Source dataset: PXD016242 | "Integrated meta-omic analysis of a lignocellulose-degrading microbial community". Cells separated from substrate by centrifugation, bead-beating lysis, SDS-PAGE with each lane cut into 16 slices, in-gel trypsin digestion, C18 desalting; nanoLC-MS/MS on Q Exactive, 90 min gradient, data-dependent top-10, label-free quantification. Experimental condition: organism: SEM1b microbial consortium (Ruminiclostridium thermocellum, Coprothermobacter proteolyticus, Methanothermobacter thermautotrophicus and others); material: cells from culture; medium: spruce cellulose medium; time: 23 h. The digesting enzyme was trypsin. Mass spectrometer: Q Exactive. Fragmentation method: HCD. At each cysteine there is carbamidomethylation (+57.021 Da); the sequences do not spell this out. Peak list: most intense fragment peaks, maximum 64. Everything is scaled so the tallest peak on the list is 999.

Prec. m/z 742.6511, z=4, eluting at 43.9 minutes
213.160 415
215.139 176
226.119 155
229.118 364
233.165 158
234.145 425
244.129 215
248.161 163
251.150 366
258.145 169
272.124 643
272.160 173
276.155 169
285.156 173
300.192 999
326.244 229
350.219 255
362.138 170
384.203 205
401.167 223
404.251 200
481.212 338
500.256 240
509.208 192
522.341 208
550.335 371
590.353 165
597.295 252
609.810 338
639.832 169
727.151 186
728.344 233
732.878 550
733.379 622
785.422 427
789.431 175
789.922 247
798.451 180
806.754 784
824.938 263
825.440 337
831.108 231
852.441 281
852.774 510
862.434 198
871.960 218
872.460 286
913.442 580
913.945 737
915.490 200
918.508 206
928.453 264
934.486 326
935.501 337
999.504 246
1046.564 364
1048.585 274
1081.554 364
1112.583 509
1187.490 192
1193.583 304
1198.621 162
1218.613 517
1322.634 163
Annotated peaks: 234.15 [y2], 999.50 [y8], 500.26 [y8 2+], 1112.58 [y9], 806.75 [y21 3+], 852.44 [y22 3+], 300.19 [b3], 550.34 [b5], 871.96 [b16 2+], 789.43 [b21 3+], 798.45 [y7-CH4SO], 935.50 [y8-CH4SO], 1048.59 [y9-CH4SO], 522.34 [a5], 326.24 [internal LVI], 350.22 [internal VIH], 852.77 [y22 3+ isotope], 872.46 [b16 2+ isotope]
Best hit: SLVIHPPRPELSTAEN[Deamidated]ILHM[Oxidation]LRPDSK
Probability correct: 65%
Next best: nothing close
Measured neutral mass: 2966.575 Da